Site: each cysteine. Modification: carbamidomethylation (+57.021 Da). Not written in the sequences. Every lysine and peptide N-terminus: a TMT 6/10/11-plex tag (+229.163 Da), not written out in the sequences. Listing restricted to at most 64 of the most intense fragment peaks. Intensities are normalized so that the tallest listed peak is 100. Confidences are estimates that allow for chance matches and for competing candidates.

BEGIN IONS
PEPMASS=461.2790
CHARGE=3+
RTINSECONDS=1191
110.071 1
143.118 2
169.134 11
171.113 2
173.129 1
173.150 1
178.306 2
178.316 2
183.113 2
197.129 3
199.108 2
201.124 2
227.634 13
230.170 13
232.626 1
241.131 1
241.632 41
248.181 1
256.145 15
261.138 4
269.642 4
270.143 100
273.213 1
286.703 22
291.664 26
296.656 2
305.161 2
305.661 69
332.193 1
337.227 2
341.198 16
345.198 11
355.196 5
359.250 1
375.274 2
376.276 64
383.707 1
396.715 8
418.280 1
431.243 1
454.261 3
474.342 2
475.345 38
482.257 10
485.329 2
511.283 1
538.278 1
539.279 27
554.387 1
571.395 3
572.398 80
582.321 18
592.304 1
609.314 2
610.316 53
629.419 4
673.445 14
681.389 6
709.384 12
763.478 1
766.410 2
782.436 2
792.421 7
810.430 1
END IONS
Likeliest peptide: DHGAVTPVK
Chance of being right: 99%
Runners-up: nothing close
Mods: only the fixed ones
Elemental formula: C56[13C]8H106N14[15N]2O17
Bonds covered: 8 of 8
Stretches of unproven order: none
Explained peaks: 376.28 y_1, 475.35 y_2, 572.40 y_3, 286.70 y_3 2+, 673.45 y_4, 337.23 y_4 2+, 345.20 b_1, 482.26 b_2, 241.63 b_2 2+, 539.28 b_3, 270.14 b_3 2+, 610.32 b_4, 305.66 b_4 2+, 709.38 b_5, 355.20 b_5 2+, 810.43 b_6, 359.25 y_1-NH3, 554.39 y_3-H2O, 232.63 b_2-H2O 2+, 261.14 b_3-H2O 2+, 592.30 b_4-H2O, 296.66 b_4-H2O 2+, 792.42 b_6-H2O, 396.72 b_6-H2O 2+, 454.26 a_2, 511.28 a_3, 582.32 a_4, 681.39 a_5, 782.44 a_6, 143.12 internal-AV-CO, 169.13 internal-PV-CO, 171.11 internal-AV, 173.13 internal-VT-CO, 183.11 internal-VT-H2O, 197.13 internal-PV, 199.11 internal-TP, 201.12 internal-VT, 110.07 immonium H, 230.17 whole tag

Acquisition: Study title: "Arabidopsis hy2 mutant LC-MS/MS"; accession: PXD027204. Sample organism: Arabidopsis thaliana. Sample details: strain: Col-4; material: seedlings; genotype: wild type; medium: half-strength Murashige and Skoog, 1% sucrose, agar; fraction: 5. Cleavage enzyme: trypsin. The mass spectrometer used was Orbitrap Fusion Lumos, with HCD as the fragmentation method.